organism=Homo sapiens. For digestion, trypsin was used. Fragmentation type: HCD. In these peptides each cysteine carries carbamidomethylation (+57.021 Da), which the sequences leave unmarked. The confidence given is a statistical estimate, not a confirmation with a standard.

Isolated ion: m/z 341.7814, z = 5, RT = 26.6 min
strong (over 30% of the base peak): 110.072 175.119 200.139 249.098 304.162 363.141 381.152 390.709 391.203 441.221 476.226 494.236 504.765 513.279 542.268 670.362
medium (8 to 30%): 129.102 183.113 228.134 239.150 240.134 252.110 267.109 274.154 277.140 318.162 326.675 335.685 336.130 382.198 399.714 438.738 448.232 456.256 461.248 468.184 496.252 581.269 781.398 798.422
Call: SEHNLVNIQKTHER
Certainty: 99%
Other possibilities: n/a
Mods: none
Monoisotopic mass: 1703.8703 Da
Error: +0.2 ppm
Explained intensity: 79%
Source protein: SAGA-associated factor 29 (SGF29, Q96ES7)
Residues: 31-44
Neutral mass: 1703.871 Da
What each peak is: 110.072 = immonium H | 175.119 = y1 | 200.139 = internal NL-CO | 228.134 = internal NL | 249.098 = internal EH-H2O | 252.110 = internal HN | 267.109 = internal EH | 304.162 = y2 | 335.685 = y5^2 | 336.130 = b3-H2O | 363.141 = internal EHN-H2O | 381.152 = internal EHN | 390.709 = y6-H2O^2 | 391.203 = y6-NH3^2 | 399.714 = y6^2 | 441.221 = y3 | 456.256 = y7^2 | 468.184 = b4 | 494.236 = internal EHNL | 496.252 = internal KTHE | 504.765 = y8-NH3^2 | 513.279 = y8^2 | 542.268 = y4 | 581.269 = b5 | 670.362 = y5 | 781.398 = y6-NH3 | 798.422 = y6